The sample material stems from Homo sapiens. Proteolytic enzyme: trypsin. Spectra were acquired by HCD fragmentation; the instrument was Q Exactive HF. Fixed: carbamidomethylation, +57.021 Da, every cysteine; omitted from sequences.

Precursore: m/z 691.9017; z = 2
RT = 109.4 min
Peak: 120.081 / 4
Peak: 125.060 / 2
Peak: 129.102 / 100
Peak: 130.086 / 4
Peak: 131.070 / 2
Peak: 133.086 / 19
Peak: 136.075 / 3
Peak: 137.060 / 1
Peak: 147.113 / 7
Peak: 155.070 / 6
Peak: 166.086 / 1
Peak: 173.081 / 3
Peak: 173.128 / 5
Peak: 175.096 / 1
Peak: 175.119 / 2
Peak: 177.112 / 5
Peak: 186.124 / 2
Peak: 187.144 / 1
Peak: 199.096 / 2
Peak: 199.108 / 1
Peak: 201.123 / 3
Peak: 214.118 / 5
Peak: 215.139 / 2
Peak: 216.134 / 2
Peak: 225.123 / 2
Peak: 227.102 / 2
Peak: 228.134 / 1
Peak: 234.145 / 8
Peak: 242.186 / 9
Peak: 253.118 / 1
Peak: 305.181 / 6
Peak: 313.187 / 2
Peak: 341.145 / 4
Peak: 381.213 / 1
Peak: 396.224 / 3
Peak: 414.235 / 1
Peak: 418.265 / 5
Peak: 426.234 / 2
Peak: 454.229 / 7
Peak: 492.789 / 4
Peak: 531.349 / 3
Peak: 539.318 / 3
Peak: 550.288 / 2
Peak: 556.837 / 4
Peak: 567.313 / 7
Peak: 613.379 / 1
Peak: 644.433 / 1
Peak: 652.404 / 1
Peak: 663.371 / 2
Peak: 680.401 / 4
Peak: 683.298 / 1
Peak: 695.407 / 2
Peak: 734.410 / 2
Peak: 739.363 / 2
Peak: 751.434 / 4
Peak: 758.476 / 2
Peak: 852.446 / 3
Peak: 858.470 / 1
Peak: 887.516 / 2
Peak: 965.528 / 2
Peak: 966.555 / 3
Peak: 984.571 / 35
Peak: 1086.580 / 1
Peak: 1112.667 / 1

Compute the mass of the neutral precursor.
Mass (neutral) 1381.789 Da, computed as (m/z − 1.00728) × 2.

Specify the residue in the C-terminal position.
K (lysine).

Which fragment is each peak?
147.11  y(1) +K
234.15  y(2) +S
305.18  y(3) +A
418.27  y(4) +L
531.35  y(5) +L
644.43  y(6) +L
758.48  y(7) +N
887.52  y(8) +E
984.57  y(9) +P
492.79  y(9)(2+)
1112.67  y(10) +K
556.84  y(10)(2+)
613.38  y(11)(2+) +L
739.36  b(6)
852.45  b(7) +L
965.53  b(8) +L
129.10  y(1)-H2O
130.09  y(1)-NH3
216.13  y(2)-H2O
966.56  y(9)-H2O
253.12  b(2)-H2O
381.21  b(3)-H2O
341.15  internal PEN
454.23  internal PENL
567.31  internal PENLL
680.40  internal PENLLL

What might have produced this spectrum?
(ac)-DLKPENLLLASK (very likely)

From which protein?
Calcium/calmodulin-dependent protein kinase type II subunit beta (CAMK2B, Q13554), residues 136 to 147; it is shared, with other genes numbering 3.

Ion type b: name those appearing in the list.
b6, b7 and b8.

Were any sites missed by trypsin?
No.